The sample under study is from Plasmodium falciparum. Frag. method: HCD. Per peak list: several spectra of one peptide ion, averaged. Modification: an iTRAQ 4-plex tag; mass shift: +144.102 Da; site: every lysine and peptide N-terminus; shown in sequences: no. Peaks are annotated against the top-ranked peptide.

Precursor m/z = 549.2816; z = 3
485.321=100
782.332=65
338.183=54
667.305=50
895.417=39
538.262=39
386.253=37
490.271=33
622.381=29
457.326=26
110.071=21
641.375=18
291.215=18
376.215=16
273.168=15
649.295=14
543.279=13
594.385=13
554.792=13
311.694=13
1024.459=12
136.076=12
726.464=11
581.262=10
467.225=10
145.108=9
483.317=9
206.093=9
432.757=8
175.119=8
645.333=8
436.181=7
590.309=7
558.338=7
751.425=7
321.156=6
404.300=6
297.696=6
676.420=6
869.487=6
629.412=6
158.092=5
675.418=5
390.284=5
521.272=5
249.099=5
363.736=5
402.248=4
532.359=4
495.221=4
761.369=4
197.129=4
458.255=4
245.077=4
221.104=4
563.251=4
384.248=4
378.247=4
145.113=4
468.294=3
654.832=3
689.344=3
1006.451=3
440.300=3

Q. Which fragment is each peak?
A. 110.071 Imm-H, 136.076 Imm-Y, 145.108 cleaved tag, 158.092 y1-NH3, 175.119 y1, 245.077 int DE, 273.168 b1, 311.694 b4^2, 321.156 y2-NH3, 338.183 y2, 376.215 b5^2, 386.253 b2, 432.757 b6^2, 457.326 a3, 467.225 y3, 468.294 b3-NH3, 485.321 b3, 490.271 b7^2, 495.221 int HELD, 538.262 y4, 543.279 parent-H2O^3, 554.792 b8^2, 581.262 y9^2, 590.309 b9^2, 594.385 a4, 622.381 b4, 649.295 y5-H2O, 654.832 b10^2, 667.305 y5, 751.425 b5, 782.332 y6, 895.417 y7, 1006.451 y8-H2O, 1024.459 y8

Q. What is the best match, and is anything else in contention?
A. QLVHELDEAEYR
Confidence: 0.99
Runners-up: none

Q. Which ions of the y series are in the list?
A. y1, y2, y3, y4, y5, y6, y7, y8 and y9.

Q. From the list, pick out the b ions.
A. b1, b2, b3, b4, b5, b6, b7, b8, b9 and b10.